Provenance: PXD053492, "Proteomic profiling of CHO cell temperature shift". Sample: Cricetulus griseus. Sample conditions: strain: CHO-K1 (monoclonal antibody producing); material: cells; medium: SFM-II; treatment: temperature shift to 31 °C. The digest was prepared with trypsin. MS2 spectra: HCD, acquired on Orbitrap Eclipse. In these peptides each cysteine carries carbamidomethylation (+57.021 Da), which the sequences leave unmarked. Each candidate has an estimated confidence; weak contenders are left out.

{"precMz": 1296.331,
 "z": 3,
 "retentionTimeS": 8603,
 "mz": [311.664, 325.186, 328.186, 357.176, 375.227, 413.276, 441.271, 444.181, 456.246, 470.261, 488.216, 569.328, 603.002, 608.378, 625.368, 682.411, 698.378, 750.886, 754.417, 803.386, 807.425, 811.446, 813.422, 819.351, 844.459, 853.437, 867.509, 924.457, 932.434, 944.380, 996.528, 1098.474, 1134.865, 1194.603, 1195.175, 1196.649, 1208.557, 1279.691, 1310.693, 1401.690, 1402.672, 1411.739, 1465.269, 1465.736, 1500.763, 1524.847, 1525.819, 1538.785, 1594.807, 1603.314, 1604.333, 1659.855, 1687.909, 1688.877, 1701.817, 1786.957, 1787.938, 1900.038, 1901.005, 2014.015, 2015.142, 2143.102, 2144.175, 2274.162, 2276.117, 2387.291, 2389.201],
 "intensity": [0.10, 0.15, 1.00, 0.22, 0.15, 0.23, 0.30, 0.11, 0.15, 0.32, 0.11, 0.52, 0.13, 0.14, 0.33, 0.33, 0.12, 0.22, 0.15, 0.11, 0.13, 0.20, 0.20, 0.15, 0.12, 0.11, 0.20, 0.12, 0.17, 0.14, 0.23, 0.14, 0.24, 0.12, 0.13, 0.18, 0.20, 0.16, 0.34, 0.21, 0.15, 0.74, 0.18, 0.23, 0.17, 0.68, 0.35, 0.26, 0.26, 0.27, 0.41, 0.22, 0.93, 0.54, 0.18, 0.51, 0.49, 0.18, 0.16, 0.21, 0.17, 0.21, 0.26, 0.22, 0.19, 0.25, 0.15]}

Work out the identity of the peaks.
375.23 is y3 +EVK; 625.37 is y5 +HI; 754.42 is y6 +E; 867.51 is y7 +L; 996.53 is y8 +E; 1196.65 is y10 +SL; 1310.69 is y11 +N; 1411.74 is y12 +T; 1524.85 is y13 +L; 1687.91 is y14 +Y; 844.46 is y14(2+); 1786.96 is y15 +V; 1900.04 is y16 +I; 2143.10 is y18 +EN; 2274.16 is y19 +M; 2387.29 is y20 +L; 1465.27 is y25(2+); 1538.79 is y26(2+) +F; 1603.31 is y27(2+) +E; 1659.86 is y28(2+) +L; 328.19 is b3 +VLD; 441.27 is b4 +L; 569.33 is b5 +Q; 682.41 is b6 +L; 811.45 is b7 +E; 1401.69 is b12; 1500.76 is b13 +V; 1594.81 is y27-NH3(2+); 413.28 is a4; 357.18 is int DLQ; 456.25 is int ENIV; 470.26 is int LDLQ; 488.22 is int LMEN

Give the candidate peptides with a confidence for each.
VLDLQLEFDEQAVLMENIVYLTNSLELEHIEVK [near certain]

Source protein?
Leucine--tRNA ligase, cytoplasmic (Lars1, A0A9J7JD54), residues 1009 to 1041 (other genes whose proteins hold it: 2).